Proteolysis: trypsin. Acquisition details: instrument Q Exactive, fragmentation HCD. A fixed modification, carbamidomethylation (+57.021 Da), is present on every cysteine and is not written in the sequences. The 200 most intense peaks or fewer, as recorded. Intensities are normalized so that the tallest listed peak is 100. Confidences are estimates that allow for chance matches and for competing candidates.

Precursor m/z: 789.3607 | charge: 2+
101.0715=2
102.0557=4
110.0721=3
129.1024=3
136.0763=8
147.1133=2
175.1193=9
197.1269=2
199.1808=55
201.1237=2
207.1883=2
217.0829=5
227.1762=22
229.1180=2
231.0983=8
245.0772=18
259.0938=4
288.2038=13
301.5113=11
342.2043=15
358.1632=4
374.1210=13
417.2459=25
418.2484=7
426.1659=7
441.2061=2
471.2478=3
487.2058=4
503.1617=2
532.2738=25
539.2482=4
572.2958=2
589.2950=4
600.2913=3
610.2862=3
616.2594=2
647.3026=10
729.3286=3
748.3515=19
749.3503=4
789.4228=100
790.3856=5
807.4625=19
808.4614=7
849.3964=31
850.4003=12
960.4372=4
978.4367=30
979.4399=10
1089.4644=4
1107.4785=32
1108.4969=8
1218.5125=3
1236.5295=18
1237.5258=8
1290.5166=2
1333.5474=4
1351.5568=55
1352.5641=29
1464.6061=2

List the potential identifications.
LLDEEETTDN(deam)ELR (confidence 0.99)

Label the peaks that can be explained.
175.1193 -> y1 +R; 288.2038 -> y2 +L; 417.2459 -> y3 +E; 532.2738 -> y4 +N(deam); 647.3026 -> y5 +D; 748.3515 -> y6 +T; 849.3964 -> y7 +T; 978.4367 -> y8 +E; 1107.4785 -> y9 +E; 1236.5295 -> y10 +E; 1351.5568 -> y11 +D; 227.1762 -> b2 +LL; 342.2043 -> b3 +D; 471.2478 -> b4 +E; 600.2913 -> b5 +E; 729.3286 -> b6 +E; 1290.5166 -> b11; 960.4372 -> y8-H2O; 1089.4644 -> y9-H2O; 1218.5125 -> y10-H2O; 1333.5474 -> y11-H2O; 199.1808 -> a2; 572.2958 -> a5; 201.1237 -> int LD-CO; 217.0829 -> int TD; 229.1180 -> int LD; 231.0983 -> int ET; 245.0772 -> int DE; 259.0938 -> int EE; 358.1632 -> int LDE; 374.1210 -> int DEE; 487.2058 -> int LDEE; 503.1617 -> int DEEE; 102.0557 -> imm E; 418.2484 -> y3 iso1; 749.3503 -> y6 iso1; 850.4003 -> y7 iso1; 979.4399 -> y8 iso1; 1237.5258 -> y10 iso1; 1352.5641 -> y11 iso1

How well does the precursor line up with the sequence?
Since the calculated m/z is 789.3625, the error works out to -2.3 ppm.